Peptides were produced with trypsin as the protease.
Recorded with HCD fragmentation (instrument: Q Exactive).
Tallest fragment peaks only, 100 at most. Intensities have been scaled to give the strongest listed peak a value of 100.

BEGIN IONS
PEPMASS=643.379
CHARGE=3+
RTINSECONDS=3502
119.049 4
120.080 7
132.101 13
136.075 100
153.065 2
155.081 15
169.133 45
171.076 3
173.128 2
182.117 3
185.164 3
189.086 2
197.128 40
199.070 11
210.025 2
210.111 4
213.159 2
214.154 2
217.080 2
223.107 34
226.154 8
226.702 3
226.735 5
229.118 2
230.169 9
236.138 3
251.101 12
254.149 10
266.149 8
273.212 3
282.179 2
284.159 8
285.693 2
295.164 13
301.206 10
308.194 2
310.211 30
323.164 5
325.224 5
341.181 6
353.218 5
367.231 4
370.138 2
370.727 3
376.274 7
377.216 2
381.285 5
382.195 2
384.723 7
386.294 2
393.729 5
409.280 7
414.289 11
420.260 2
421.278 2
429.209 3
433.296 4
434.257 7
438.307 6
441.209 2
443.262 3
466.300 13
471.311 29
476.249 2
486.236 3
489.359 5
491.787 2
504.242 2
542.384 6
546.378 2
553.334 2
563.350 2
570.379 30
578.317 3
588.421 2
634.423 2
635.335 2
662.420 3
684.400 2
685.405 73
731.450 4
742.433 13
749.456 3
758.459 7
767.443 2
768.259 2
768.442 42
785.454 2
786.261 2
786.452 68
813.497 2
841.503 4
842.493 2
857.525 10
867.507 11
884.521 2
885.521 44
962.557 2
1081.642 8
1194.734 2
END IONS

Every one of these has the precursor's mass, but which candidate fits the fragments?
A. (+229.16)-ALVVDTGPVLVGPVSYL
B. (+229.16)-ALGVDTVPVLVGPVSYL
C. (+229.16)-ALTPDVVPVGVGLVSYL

The answer is (+229.16)-ALGVDTVPVLVGPVSYL, option B.

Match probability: 99%
Fragment annotation: 132.10: y1, 295.16: y2, 382.20: y3, 578.32: y5, 635.34: y6, 301.21: b1, 414.29: b2, 471.31: b3, 570.38: b4, 685.41: b5, 786.45: b6, 885.52: b7, 1081.64: b9, 1194.73: b10, 768.44: b6-H2O, 867.51: b7-H2O, 273.21: a1, 386.29: a2, 542.38: a4, 758.46: a6, 857.53: a7, 155.08: GP internal, 169.13: VP-CO internal, 185.16: VL-CO internal, 189.09: DT-CO internal, 197.13: VP internal, 199.07: DT-H2O internal, 213.16: VL internal, 217.08: DT internal, 223.11: SY-CO internal, 251.10: SY internal, 254.15: VGP internal, 266.15: PVS-H2O internal, 284.16: PVS internal, 310.21: PVL internal, 341.18: GPVS internal, 353.22: VGPV internal, 367.23: LVGP internal, 409.28: VPVL internal, 466.30: PVLVG internal, 563.35: PVLVGP internal, 136.08: immonium Y, 230.17: tag ion